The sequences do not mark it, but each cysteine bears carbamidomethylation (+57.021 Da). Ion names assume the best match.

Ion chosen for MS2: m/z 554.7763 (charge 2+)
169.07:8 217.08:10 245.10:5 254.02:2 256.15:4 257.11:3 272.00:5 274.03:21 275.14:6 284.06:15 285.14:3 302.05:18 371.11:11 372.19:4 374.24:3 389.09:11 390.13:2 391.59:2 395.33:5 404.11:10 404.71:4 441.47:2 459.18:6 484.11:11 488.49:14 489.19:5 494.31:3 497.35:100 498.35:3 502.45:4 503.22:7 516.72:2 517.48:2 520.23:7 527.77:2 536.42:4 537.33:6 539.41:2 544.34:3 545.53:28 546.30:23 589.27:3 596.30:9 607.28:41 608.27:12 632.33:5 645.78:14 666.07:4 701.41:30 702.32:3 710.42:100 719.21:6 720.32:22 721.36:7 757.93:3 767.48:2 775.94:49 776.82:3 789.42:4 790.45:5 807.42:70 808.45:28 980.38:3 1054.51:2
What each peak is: a2+ 274.03 | y2+ 275.14 | b2-H2O+ 284.06 | b2+ 302.05 | b3-H2O+ 371.11 | b3+ 389.09 | b3+ isotope 390.13 | y7++ 404.11 | b4-H2O+ 484.11 | y8++ 497.35 | y4-NH3+ 503.22 | y4+ 520.23 | p-H2O++ 545.53 | y5+ 607.28 | y5+ isotope 608.27 | y6+ 720.32 | y6+ isotope 721.36 | y7-H2O+ 789.42 | y7-NH3+ 790.45 | y7+ 807.42 | y7+ isotope 808.45
ID: DWSISMNKK, 0.99
Modifications: none; Formula: C48H77N13O15S; Mass error: -0.2 ppm; Backbone bonds with an ion: 6 of 8; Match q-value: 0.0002; Protein: Large ribosomal subunit protein uL4c (CHLRE_11g479500v5, Q84U22); Location: 122-130; Protein's organism: Chlamydomonas reinhardtii

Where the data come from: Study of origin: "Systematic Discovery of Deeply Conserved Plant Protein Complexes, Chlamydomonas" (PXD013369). The sample was prepared from Chlamydomonas reinhardtii. Experimental condition: run type: fraction series; strain: UTEX 2337 (cell wall-less); material: whole cells; extract: nuclear extract (CelLytic PN kit); method: size exclusion fractionation (BioSep-SEC-s4000), Orbitrap Fusion; fraction: 14. Proteins were subjected to digestion with trypsin. Fragment m/z values are accurate only to about 0.5.